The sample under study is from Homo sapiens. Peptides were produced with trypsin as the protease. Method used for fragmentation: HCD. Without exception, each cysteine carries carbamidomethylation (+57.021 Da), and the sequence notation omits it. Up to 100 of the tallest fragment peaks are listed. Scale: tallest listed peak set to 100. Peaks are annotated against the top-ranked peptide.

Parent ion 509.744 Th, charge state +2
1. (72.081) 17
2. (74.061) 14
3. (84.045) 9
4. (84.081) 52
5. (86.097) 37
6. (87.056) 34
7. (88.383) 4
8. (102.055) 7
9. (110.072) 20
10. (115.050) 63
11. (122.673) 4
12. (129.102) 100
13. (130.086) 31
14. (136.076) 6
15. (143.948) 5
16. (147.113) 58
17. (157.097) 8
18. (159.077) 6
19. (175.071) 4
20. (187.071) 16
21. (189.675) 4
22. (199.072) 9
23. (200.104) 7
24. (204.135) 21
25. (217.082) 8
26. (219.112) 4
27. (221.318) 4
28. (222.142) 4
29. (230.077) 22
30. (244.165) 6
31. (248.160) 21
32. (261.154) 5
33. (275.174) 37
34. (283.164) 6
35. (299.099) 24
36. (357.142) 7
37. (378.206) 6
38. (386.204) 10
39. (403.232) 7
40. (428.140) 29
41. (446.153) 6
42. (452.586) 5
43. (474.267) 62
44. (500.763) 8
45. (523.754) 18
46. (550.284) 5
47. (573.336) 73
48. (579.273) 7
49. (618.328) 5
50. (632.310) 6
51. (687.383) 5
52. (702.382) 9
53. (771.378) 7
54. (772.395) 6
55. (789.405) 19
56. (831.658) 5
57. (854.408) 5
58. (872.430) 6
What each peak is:
  147.113 y1
  204.135 y2
  275.174 y3
  403.232 y4
  474.267 y5
  573.336 y6
  702.382 y7
  789.405 y8
  115.050 b1
  230.077 b2
  446.153 b4
  129.102 y1-H2O
  130.086 y1-NH3
  386.204 y4-NH3
  299.099 b3-H2O
  428.140 b4-H2O
  87.056 a1
  199.072 internal SE-H2O
  200.104 internal AQ
  217.082 internal SE
  72.081 V immonium
  84.045 E-H2O immonium
  84.081 K-NH3 immonium
  102.055 E immonium
Possible identities:
  [Carbamyl]-ADSEVAQAGK (confident, 99%)
Modified residues: carbamylation on the N-terminus
Theoretical neutral mass: 1017.4727 Da
Cleavages seen: 9 of 9
Source protein: E3 ubiquitin-protein ligase TRIM33 (TRIM33, Q9UPN9)
Location: 1058-1067
Protein's organism: Homo sapiens
Precursor neutral mass: 1017.473 Da